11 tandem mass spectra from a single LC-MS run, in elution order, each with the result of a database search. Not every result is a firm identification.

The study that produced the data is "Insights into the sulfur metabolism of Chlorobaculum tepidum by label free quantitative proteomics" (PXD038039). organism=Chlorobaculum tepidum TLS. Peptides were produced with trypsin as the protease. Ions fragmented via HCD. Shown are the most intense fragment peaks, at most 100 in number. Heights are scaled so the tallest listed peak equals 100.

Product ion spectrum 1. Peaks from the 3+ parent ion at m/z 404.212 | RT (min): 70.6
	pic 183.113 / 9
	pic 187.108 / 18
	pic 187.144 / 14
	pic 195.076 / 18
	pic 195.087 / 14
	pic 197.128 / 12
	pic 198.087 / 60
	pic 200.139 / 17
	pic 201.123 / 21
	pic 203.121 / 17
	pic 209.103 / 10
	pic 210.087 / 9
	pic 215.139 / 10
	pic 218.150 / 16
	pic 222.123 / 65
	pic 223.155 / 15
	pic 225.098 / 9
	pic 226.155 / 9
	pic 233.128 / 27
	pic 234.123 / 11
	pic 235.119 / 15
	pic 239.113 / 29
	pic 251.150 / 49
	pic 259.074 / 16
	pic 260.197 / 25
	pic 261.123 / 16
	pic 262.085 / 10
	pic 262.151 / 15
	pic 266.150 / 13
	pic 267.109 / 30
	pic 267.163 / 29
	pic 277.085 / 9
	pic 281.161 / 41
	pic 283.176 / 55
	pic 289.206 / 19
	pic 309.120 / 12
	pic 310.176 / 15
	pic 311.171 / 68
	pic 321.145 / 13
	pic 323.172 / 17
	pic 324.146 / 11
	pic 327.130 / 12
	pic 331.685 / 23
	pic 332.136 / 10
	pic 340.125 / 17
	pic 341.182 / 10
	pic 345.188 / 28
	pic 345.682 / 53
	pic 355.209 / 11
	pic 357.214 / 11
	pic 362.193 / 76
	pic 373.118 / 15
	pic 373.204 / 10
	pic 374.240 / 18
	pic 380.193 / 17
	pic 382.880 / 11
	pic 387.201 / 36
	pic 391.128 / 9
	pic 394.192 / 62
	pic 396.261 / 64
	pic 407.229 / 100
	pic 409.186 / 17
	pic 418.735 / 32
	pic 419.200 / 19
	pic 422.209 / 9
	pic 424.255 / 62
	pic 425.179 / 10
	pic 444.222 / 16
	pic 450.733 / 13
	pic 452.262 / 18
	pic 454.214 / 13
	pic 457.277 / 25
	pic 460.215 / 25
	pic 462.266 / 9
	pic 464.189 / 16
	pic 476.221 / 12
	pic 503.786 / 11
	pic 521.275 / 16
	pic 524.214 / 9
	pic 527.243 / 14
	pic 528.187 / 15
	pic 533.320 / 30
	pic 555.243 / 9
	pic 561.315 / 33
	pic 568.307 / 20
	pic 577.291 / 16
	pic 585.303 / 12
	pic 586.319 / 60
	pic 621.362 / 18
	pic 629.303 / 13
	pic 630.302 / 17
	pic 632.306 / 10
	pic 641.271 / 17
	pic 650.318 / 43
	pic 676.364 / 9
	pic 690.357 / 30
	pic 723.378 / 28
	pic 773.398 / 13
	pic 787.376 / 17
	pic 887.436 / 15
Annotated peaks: 198.087 (b3); 260.197 (y2); 281.161 (b6 2+); 283.176 (a4); 311.171 (b4); 345.682 (b7 2+); 357.214 (y3-NH3); 362.193 (y6-CH4SO 2+); 373.118 (int EM[Oxidation]N-H2O); 374.240 (y3); 380.193 (int LHE); 382.880 (parent-CH4SO 3+); 391.128 (int EM[Oxidation]N); 394.192 (y6 2+); 396.261 (a5); 418.735 (y7-CH4SO 2+); 419.200 (b8 2+); 424.255 (b5); 450.733 (y7 2+); 457.277 (y4-CH4SO); 476.221 (b9 2+); 521.275 (y4); 528.187 (int HEM[Oxidation]N); 533.320 (a6); 561.315 (b6); 586.319 (y5-CH4SO); 632.306 (y5-H2O); 650.318 (y5); 690.357 (b7); 723.378 (y6-CH4SO); 773.398 (b8-CH4SO); 787.376 (y6); 887.436 (b9-CH4SO)
ID: GT[Dehydrated]GLLHEM[Oxidation]NLK
Chance of being right: 80%
Lower-ranked matches: n/a

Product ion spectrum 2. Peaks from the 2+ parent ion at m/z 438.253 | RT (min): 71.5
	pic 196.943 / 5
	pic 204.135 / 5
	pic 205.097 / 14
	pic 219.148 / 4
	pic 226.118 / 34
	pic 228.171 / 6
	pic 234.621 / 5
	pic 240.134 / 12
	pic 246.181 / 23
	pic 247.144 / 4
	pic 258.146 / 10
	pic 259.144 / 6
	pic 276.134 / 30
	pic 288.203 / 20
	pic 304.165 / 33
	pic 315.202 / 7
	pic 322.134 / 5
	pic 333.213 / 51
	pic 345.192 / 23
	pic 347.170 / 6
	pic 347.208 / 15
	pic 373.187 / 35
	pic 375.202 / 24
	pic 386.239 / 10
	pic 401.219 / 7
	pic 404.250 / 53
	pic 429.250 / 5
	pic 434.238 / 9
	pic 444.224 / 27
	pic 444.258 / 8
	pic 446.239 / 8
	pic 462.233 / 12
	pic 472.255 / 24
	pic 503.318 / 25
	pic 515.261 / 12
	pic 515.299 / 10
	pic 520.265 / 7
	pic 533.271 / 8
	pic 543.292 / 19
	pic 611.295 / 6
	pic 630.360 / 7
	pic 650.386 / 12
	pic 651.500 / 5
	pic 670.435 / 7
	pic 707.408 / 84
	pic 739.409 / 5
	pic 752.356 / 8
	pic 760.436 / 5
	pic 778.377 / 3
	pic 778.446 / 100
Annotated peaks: 205.097 (int GF); 219.148 (int FV-CO); 226.118 (b3); 228.171 (y2-H2O); 240.134 (int VAS-H2O); 246.181 (y2); 247.144 (int FV); 258.146 (int VAS); 276.134 (int AGF); 304.165 (int GFV); 315.202 (y3-H2O); 333.213 (y3); 345.192 (a4); 373.187 (b4); 375.202 (int AGFV); 386.239 (y4-H2O); 404.250 (y4); 429.250 (parent-H2O 2+); 444.258 (a5); 472.255 (b5); 503.318 (y5); 515.299 (a6); 543.292 (b6); 650.386 (y6); 707.408 (y7); 760.436 (y8-H2O); 778.446 (y8)
ID: PAGFVASVK
Chance of being right: 99%
Lower-ranked matches: n/a
Backbone bonds with an ion: 7 of 8

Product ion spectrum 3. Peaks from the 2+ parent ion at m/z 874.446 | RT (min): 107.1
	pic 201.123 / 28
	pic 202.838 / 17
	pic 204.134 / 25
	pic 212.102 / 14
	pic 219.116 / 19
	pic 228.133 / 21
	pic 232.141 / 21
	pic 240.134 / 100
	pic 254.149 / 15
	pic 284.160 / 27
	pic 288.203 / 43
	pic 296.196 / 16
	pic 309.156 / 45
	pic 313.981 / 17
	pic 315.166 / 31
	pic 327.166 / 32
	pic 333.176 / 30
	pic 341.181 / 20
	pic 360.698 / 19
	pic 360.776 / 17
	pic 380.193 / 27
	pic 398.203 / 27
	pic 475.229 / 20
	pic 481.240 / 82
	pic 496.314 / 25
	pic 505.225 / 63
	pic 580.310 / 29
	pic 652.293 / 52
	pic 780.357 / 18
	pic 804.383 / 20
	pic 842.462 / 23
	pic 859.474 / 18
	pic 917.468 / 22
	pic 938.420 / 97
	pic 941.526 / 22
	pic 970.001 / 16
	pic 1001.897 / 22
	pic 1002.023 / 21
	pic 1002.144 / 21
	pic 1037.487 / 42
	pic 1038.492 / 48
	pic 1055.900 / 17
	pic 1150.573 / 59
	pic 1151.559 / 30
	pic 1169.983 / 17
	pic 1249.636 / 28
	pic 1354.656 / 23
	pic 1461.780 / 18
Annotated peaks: 201.123 (int TV); 204.134 (y2); 240.134 (b3); 309.156 (b4-H2O); 315.166 (y3-H2O); 327.166 (b4); 333.176 (y3); 380.193 (b5-H2O); 398.203 (b5); 481.240 (b6-H2O); 505.225 (y5); 580.310 (b7-H2O); 652.293 (y6); 780.357 (y7); 938.420 (y9); 1037.487 (y10); 1038.492 (y10 M+1); 1150.573 (y11); 1249.636 (y12)
ID: PAASATVLVGTQFGDEGK
Chance of being right: 99%
Lower-ranked matches: n/a
Backbone bonds with an ion: 12 of 17

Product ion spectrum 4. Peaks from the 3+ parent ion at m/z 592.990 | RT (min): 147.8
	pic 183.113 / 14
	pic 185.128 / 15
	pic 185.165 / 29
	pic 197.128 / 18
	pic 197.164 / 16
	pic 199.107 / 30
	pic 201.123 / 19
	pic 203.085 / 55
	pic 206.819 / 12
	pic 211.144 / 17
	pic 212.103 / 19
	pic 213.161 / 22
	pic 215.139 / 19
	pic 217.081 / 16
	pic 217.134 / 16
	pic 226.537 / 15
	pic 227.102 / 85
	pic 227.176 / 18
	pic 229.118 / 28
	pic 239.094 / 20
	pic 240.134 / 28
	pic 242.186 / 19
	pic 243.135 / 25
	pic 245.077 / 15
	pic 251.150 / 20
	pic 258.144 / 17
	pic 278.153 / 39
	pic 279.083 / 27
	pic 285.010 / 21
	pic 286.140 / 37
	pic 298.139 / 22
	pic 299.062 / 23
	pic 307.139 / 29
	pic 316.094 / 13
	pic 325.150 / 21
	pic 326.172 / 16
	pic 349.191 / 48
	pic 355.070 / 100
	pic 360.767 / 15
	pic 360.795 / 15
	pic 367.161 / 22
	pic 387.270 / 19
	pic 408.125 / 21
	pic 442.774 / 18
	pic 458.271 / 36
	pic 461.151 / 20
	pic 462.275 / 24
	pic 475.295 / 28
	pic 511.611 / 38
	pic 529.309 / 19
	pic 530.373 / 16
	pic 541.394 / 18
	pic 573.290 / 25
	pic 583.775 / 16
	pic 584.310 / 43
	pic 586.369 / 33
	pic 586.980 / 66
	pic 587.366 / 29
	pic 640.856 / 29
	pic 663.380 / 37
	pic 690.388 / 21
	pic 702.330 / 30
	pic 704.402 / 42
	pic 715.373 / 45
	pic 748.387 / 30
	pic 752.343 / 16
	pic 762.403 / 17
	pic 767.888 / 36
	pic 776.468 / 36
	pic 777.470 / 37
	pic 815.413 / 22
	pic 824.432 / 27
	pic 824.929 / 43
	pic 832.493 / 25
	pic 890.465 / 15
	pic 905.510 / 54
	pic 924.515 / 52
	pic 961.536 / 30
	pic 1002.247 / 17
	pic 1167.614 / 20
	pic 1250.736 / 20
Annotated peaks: 242.186 (b2); 278.153 (y2); 349.191 (y3); 461.151 (int DTDE); 462.275 (y4); 573.290 (b5); 586.980 (parent-NH3 3+); 702.330 (b6); 704.402 (y6); 767.888 (y13 2+); 815.413 (b7); 824.432 (y14 2+); 824.929 (y14 2+ M+1); 832.493 (y7); 961.536 (y8)
ID: KLDTDEIEKELLAMK as its M+1 isotope
Chance of being right: 99%
Lower-ranked matches: n/a
Backbone bonds with an ion: 10 of 14

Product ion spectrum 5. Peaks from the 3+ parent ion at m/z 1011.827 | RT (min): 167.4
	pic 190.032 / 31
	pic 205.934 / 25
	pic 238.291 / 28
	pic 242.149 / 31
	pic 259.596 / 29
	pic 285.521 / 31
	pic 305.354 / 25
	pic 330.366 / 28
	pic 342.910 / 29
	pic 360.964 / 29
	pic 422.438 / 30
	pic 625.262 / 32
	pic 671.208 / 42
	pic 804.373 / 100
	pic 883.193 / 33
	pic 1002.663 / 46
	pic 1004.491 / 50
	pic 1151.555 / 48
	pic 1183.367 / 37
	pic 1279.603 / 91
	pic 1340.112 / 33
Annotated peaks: 242.149 (b3); 804.373 (y7); 1004.491 (y9); 1151.555 (y10); 1279.603 (b12)
ID: VAAAEALWHSENPASFSLFTVGDEENLK as its M+1 isotope
Chance of being right: 60%
Lower-ranked matches: n/a

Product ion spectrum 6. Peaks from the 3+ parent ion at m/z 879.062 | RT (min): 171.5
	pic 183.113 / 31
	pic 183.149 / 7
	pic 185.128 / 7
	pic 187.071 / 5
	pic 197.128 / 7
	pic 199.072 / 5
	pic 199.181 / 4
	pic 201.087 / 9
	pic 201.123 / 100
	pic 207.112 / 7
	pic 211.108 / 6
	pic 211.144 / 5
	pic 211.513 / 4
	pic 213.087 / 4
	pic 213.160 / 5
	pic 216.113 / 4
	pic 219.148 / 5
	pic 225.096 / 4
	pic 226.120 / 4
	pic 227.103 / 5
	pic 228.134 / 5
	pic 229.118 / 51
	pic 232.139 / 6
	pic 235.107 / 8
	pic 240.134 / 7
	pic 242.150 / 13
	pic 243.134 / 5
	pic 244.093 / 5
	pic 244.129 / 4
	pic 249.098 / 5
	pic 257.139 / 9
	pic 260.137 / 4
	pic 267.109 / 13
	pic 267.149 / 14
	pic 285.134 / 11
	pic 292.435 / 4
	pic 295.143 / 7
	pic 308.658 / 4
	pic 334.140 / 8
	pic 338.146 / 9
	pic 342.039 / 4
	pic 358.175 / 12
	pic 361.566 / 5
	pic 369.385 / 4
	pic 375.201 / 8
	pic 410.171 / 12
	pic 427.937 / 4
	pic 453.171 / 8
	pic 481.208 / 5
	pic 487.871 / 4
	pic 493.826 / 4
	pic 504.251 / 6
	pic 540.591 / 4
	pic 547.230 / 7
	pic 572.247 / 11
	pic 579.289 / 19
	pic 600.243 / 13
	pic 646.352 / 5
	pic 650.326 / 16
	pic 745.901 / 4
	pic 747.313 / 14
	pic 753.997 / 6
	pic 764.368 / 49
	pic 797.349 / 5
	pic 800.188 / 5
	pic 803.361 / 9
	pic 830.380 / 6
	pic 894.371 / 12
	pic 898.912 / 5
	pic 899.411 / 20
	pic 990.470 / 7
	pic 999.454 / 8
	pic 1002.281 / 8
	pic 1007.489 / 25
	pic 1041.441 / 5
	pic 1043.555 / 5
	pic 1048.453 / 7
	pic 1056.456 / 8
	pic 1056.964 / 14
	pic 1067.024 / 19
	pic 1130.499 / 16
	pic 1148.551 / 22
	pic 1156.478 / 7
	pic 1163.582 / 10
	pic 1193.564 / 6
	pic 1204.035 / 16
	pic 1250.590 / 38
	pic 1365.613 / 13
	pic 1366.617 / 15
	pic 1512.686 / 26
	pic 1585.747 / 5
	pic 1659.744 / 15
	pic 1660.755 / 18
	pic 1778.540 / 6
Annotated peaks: 187.071 (int DA); 201.087 (int AE); 201.123 (a2); 211.108 (b2-H2O); 229.118 (b2); 244.129 (int KD); 249.098 (int EH-H2O); 257.139 (int HF-CO); 267.109 (int EH); 267.149 (int FF-CO); 285.134 (int HF); 295.143 (int FF); 334.140 (int FDA); 338.146 (int AEH); 358.175 (b3-H2O); 375.201 (y3); 410.171 (int FFD); 453.171 (int DAEH); 481.208 (int FFDA); 504.251 (y9 2+); 547.230 (int HFFD); 579.289 (y5); 650.326 (y6); 764.368 (y7); 830.380 (y14 2+); 898.912 (y15 2+); 899.411 (y15 2+ M+1); 990.470 (y9-NH3); 1007.489 (y9); 1048.453 (b18-NH3 2+); 1056.456 (y18 2+); 1056.964 (b18 2+); 1130.499 (b19 2+); 1193.564 (y10); 1250.590 (y11); 1365.613 (y12); 1366.617 (y12 M+1); 1512.686 (y13); 1659.744 (y14); 1660.755 (y14 M+1)
ID: EVFFDAEHFFDGWKDNAGFAER as its M+1 isotope
Chance of being right: 99%
Lower-ranked matches: n/a
Backbone bonds with an ion: 14 of 21

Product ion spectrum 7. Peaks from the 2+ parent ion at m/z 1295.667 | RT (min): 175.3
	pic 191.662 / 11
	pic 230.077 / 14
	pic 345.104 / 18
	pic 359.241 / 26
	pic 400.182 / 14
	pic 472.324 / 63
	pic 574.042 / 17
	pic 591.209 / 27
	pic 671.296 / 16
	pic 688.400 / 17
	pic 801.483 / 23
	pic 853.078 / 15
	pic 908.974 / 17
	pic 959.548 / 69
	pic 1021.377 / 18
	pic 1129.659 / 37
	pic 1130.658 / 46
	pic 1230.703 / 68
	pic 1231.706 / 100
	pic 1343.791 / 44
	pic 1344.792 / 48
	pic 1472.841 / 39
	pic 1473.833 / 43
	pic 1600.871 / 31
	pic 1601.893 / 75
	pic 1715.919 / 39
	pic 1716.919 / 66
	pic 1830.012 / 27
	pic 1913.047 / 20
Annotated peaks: 230.077 (int ND); 345.104 (int NDD); 359.241 (y3); 400.182 (b4); 472.324 (y4); 688.400 (y6); 801.483 (y7); 959.548 (y9); 1129.659 (y11); 1130.658 (y11 M+1); 1230.703 (y12); 1231.706 (y12 M+1); 1343.791 (y13); 1344.792 (y13 M+1); 1472.841 (y14); 1473.833 (y14 M+1); 1715.919 (y17); 1716.919 (y17 M+1)
ID: GINDDVM[Oxidation]IDGAEITGLGTLTDIAIR as its M+1 isotope
Chance of being right: 90%
Lower-ranked matches: n/a
Backbone bonds with an ion: 11 of 24

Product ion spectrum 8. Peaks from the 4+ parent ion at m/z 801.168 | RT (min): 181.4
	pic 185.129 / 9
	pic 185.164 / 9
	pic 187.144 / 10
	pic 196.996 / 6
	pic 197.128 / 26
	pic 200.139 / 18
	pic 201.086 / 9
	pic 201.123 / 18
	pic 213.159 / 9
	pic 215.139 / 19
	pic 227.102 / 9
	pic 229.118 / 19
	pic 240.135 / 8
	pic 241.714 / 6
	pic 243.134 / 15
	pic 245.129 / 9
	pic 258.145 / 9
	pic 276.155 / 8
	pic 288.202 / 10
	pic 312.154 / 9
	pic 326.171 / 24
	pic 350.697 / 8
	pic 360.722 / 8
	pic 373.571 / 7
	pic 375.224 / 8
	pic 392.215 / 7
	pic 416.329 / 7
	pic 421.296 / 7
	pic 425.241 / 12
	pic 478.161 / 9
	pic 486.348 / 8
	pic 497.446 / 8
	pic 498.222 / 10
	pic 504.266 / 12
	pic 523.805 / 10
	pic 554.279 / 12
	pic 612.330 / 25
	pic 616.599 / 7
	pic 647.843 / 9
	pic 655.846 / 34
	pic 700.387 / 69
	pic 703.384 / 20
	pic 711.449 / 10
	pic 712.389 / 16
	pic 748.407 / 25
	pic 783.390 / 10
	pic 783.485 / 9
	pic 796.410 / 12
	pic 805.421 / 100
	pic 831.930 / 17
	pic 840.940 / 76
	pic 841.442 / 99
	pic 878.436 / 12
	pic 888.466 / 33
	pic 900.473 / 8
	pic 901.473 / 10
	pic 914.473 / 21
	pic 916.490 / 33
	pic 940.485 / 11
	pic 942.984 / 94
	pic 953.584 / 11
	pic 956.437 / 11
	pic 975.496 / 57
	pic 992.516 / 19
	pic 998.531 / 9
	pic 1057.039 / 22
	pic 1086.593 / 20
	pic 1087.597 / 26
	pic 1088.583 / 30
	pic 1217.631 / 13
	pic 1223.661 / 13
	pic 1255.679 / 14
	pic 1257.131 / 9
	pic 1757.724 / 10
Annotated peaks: 185.129 (int LA); 185.164 (int VL-CO); 197.128 (int PV); 201.123 (int SL); 213.159 (int VL); 215.139 (int EL-CO); 229.118 (int VE); 243.134 (int EL); 245.129 (int IM); 258.145 (y2-H2O); 276.155 (y2); 326.171 (int PVE); 350.697 (y6 2+); 375.224 (y3); 392.215 (y7-H2O 2+); 425.241 (int PVEV); 504.266 (y4); 554.279 (int PVEVE); 612.330 (b11 2+); 655.846 (b12 2+); 700.387 (y6); 703.384 (b13-H2O 2+); 712.389 (b13 2+); 796.410 (y15 2+); 805.421 (b15 2+); 831.930 (b16-H2O 2+); 840.940 (b16 2+); 841.442 (b16 2+ M+1); 888.466 (y8); 914.473 (b17 2+); 916.490 (b8); 942.984 (b18 2+); 975.496 (y9); 992.516 (b19 2+); 998.531 (b9-NH3); 1057.039 (b20 2+); 1086.593 (b10); 1087.597 (b10 M+1); 1088.583 (y10); 1217.631 (y11); 1223.661 (b11)
ID: RVLIMSTDVAHSLADAFGVELSSTPVEVEK as its M+1 isotope
Chance of being right: 99%
Lower-ranked matches: n/a
Backbone bonds with an ion: 17 of 29

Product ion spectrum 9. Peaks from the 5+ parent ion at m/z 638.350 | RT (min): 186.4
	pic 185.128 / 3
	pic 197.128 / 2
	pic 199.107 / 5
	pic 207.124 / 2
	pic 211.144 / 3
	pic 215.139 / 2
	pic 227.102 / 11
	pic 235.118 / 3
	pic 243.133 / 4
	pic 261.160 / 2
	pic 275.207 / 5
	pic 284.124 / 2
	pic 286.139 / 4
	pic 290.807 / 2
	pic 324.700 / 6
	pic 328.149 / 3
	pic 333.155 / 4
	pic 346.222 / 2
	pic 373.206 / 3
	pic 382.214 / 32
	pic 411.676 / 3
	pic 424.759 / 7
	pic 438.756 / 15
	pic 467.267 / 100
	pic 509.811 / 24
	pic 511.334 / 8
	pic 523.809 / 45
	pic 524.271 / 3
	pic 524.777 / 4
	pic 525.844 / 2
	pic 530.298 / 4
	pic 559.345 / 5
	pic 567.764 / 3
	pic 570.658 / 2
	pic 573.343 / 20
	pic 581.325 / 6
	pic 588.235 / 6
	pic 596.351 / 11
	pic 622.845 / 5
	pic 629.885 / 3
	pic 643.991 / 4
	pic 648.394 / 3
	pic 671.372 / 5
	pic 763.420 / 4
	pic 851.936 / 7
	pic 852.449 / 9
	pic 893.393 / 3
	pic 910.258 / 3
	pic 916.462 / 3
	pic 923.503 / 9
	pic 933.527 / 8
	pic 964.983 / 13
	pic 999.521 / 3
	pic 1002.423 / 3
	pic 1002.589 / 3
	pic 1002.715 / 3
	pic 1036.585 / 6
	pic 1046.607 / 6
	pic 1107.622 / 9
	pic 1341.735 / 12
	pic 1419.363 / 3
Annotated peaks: 185.128 (int AL); 199.107 (int PE-CO); 207.124 (int PH-CO); 211.144 (int LP); 227.102 (int PE); 235.118 (int PH); 261.160 (int FL); 275.207 (y2); 286.139 (int DIG); 324.700 (b6 2+); 328.149 (int PET); 373.206 (b7-H2O 2+); 382.214 (b7 2+); 438.756 (b8 2+); 467.267 (b9 2+); 511.334 (b5); 523.809 (b10 2+); 573.343 (b11 2+); 588.235 (int PETEM); 622.845 (y11 2+); 629.885 (b12 2+); 648.394 (b6); 671.372 (y12 2+); 763.420 (b7); 851.936 (y15 2+); 916.462 (y16 2+); 923.503 (y8); 933.527 (b9); 964.983 (y17 2+); 1036.585 (y9); 1046.607 (b10); 1107.622 (y10); 1341.735 (y12)
ID: RAGLLHDIGLVLPETEMPHALAGMEFLKK as its M+1 isotope
Chance of being right: 99%
Lower-ranked matches: n/a
Backbone bonds with an ion: 16 of 28

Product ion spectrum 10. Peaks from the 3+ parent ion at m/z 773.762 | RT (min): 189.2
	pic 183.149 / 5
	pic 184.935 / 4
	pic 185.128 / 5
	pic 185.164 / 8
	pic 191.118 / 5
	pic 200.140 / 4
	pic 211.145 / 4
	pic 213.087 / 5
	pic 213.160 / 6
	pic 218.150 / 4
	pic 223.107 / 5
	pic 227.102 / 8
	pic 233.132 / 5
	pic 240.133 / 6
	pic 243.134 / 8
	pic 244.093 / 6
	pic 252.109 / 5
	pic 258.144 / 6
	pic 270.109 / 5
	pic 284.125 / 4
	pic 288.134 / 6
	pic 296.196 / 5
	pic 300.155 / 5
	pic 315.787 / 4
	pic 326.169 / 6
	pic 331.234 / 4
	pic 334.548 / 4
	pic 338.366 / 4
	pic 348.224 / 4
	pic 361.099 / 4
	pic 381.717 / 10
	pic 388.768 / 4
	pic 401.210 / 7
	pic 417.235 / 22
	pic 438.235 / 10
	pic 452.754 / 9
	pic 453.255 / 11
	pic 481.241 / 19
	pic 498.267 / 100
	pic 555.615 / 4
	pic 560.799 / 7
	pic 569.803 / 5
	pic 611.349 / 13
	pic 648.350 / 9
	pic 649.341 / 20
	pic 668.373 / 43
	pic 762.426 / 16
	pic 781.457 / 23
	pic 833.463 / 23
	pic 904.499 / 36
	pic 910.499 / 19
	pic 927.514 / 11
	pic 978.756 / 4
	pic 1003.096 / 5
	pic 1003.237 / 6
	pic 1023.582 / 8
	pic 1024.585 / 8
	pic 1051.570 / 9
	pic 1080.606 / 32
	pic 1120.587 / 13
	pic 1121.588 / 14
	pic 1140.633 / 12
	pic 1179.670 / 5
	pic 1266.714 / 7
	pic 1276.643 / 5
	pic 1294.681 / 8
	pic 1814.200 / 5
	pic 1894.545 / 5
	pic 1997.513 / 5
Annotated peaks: 183.149 (int LP-CO); 185.128 (int AL); 185.164 (int VL-CO); 211.145 (int LP); 213.160 (int VL); 227.102 (int PE); 243.134 (int LE); 252.109 (b2); 300.155 (int GLE); 381.717 (b7 2+); 401.210 (y3); 417.235 (b8 2+); 452.754 (b9 2+); 453.255 (b9 2+ M+1); 481.241 (y4-NH3); 498.267 (y4); 560.799 (b11-H2O 2+); 569.803 (b11 2+); 611.349 (y5); 649.341 (b6); 668.373 (y6); 762.426 (b7); 781.457 (y7); 833.463 (b8); 904.499 (b9); 910.499 (y8); 927.514 (y18 2+); 1023.582 (y9); 1024.585 (y20-H2O 2+); 1051.570 (b10); 1080.606 (y10); 1120.587 (b11-H2O); 1121.588 (b11-H2O M+1); 1179.670 (y11); 1266.714 (y12); 1294.681 (b13)
ID: HNVLNALAAFSVGLEIGLPPER as its M+2 isotope
Chance of being right: 99%
Lower-ranked matches: n/a
Backbone bonds with an ion: 16 of 21

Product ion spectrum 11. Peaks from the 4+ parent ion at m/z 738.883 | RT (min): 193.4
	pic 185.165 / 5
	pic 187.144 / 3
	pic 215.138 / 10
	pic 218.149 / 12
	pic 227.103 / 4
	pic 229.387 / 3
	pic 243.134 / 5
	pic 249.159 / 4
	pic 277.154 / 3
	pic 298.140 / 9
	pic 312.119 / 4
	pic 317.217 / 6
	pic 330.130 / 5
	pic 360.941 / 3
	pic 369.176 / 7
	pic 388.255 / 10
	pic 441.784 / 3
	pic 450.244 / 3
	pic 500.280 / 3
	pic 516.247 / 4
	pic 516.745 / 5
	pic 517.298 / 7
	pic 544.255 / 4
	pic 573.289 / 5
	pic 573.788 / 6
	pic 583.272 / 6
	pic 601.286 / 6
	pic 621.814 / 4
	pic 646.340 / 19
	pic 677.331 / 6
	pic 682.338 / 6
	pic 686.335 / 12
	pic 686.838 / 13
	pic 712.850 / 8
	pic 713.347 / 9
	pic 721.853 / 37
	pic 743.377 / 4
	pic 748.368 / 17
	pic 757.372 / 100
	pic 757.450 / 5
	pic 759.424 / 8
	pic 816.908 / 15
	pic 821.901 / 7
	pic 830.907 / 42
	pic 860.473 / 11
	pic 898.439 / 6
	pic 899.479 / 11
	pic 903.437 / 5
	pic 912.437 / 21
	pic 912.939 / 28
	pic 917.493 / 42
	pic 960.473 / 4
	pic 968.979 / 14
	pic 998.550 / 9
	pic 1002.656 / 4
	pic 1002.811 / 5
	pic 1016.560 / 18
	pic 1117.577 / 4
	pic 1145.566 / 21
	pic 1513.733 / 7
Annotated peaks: 215.138 (a2); 218.149 (y2); 227.103 (int PE); 243.134 (b2); 249.159 (int YL-CO); 277.154 (int YL); 298.140 (int PEA); 312.119 (int EEA-H2O); 317.217 (y3); 330.130 (int EEA); 369.176 (int PEAA); 388.255 (y4); 450.244 (y9-H2O 2+); 516.247 (int PEAAF); 516.745 (b9 2+); 517.298 (y5); 573.289 (b10 2+); 573.788 (b10 2+ M+1); 621.814 (b11 2+); 646.340 (y6); 677.331 (b12-H2O 2+); 686.335 (b12 2+); 686.838 (b12 2+ M+1); 712.850 (b13-H2O 2+); 713.347 (b13-H2O 2+ M+1); 721.853 (b13 2+); 748.368 (b14-H2O 2+); 757.372 (b14 2+); 759.424 (y7); 821.901 (b15-H2O 2+); 830.907 (b15 2+); 860.473 (y8); 899.479 (y9-H2O); 903.437 (b16-H2O 2+); 912.437 (b16 2+); 912.939 (b16 2+ M+1); 917.493 (y9); 960.473 (b17-NH3 2+); 968.979 (b17 2+); 998.550 (y10-H2O); 1016.560 (y10); 1117.577 (a10); 1145.566 (b10); 1513.733 (b14)
ID: EIID[Dehydrated]GRHDNLPEAAFYLVGTIEEAVAK
Chance of being right: 40%
Lower-ranked matches: EIIDGRHD[Dehydrated]NLPEAAFYLVGTIEEAVAK - 40%
Localization is not certain.